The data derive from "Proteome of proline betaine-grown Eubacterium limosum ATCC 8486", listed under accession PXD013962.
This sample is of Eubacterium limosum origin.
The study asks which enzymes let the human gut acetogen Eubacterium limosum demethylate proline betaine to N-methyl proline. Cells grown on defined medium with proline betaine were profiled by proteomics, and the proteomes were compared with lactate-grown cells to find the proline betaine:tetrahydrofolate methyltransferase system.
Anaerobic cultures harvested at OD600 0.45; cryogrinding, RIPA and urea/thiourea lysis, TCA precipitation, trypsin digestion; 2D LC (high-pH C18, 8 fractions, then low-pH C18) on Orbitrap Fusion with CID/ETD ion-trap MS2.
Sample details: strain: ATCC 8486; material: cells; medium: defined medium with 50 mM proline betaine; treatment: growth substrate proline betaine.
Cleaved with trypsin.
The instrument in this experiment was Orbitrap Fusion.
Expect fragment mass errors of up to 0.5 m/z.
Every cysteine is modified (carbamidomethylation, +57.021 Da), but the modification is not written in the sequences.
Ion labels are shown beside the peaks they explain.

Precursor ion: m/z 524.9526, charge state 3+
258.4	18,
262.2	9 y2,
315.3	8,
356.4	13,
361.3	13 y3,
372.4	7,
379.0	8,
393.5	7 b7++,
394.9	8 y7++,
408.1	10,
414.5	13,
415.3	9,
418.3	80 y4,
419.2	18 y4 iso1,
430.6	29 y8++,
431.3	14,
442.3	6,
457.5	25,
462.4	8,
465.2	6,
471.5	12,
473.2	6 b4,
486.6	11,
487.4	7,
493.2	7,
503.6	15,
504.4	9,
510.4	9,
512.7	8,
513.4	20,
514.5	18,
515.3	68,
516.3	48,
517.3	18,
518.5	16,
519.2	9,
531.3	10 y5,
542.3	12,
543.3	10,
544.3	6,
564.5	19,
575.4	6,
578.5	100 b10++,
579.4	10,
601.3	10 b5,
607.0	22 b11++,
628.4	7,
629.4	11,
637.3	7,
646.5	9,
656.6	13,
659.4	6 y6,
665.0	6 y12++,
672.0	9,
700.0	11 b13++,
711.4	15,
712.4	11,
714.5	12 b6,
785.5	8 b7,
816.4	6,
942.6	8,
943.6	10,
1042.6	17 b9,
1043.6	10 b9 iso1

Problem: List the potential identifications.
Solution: LMEVQLAEQLGVSR
Match confidence: confident, 99%

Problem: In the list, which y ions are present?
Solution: y2, y3, y4, y5, y6, y7, y8 and y12.

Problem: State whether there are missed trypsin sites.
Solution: None were missed.